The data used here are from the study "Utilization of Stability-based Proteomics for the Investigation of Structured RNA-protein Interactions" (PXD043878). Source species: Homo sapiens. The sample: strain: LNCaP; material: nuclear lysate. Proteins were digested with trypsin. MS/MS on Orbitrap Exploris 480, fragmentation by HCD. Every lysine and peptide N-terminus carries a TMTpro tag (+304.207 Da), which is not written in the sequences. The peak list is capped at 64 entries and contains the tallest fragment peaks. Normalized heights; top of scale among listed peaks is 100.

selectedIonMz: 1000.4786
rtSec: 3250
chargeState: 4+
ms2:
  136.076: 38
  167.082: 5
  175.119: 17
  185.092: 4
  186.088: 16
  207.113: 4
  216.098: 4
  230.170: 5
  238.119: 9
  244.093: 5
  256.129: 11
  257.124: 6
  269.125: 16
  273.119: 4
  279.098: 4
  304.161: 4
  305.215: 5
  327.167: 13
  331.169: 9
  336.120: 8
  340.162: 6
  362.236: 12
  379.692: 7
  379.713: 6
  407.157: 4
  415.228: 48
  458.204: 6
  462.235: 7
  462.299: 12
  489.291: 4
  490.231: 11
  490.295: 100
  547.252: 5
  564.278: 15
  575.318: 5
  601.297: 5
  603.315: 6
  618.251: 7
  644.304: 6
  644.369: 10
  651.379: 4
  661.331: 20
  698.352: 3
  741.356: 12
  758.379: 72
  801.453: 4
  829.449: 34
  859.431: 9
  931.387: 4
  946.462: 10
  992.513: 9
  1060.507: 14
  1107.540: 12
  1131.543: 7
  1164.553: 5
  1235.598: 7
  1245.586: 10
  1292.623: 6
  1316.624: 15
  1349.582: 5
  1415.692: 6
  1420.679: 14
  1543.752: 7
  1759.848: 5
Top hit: GQPGNAYDGAGQPSAAYLSMSQGAVANANSTPPPYER (confidence 99%)
Modifications: only the fixed ones | Explained intensity: 86% | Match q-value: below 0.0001 | Protein's organism: Homo sapiens | Precursor neutral mass: 3997.885 Da | Order not shown by the fragments: P3-G4, N5-A6, P13-Q22, G23-A24, P34-Y35
Peaks accounted for:
- b2, 490.295
- y6, 758.379
- Y immonium, 136.076
- b6, 829.449
- y5, 661.331
- y1, 175.119
- int. PGN, 269.125
- int. NA, 186.088
- y12, 1316.624
- y4, 564.278
- y9, 1060.507
- b12, 1420.679
- int. PSAA, 327.167
- b1, 362.236
- a2, 462.299
- b8, 1107.540
- y6-NH3, 741.356
- int. PSA, 256.129
- int. PSAAY, 490.231
- b4, 644.369
- y11, 1245.586
- y8, 946.462
- y5(2+), 331.169
- int. PSA-H2O, 238.119
- y7, 859.431
- b7, 992.513
- int. YDG, 336.120
- int. PGNAYD, 618.251
- y15, 1543.752
- b10, 1235.598
- y6(2+), 379.692
- y10, 1131.543
- y13, 1415.692
- y5-NH3, 644.304
- int. PGNA, 340.162
- b11, 1292.623
- int. PSAAYL, 603.315
- int. AGQ, 257.124
- y4-NH3, 547.252
- b9, 1164.553
- int. DGA, 244.093
- intact tag, 305.215
- int. PS-H2O, 167.082
- y2, 304.161
- a6, 801.453
- int. PS, 185.092
- int. SQ, 216.098
- int. YD, 279.098
- int. SQG, 273.119
- int. AYDG, 407.157